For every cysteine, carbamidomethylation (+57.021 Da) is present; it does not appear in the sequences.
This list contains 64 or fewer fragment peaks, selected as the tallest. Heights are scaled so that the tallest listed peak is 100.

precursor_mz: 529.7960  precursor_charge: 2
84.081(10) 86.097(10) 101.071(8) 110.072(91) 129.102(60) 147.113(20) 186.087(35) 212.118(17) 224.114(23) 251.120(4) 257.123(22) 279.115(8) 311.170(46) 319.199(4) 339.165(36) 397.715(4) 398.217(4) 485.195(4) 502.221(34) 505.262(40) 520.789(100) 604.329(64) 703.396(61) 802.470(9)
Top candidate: QGAVVVGETAK
Conf.: very high
Modifications: none
Formula: C45H79N13O16
Calculated mass: 1057.5768 Da
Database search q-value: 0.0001
Taxon: Pseudomonas putida
Precursor neutral mass: 1057.577 Da
Residues whose order the peaks leave open: Q1-G2, G7-E8, T9-A10
Interpreted peaks: 520.789: prec-18(2+); 604.329: y(6); 703.396: y(7); 129.102: y(1)-18; 505.262: y(5); 339.165: b(4)-17; 186.087: b(2); 257.123: b(3); 147.113: y(1); 84.081: K-17 immonium; 802.470: y(8); 101.071: a(1); 319.199: y(3)

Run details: Sample organism: Pseudomonas putida KT2440. Protein digestion was performed with trypsin. Measurements were performed with LTQ Orbitrap XL as the instrument.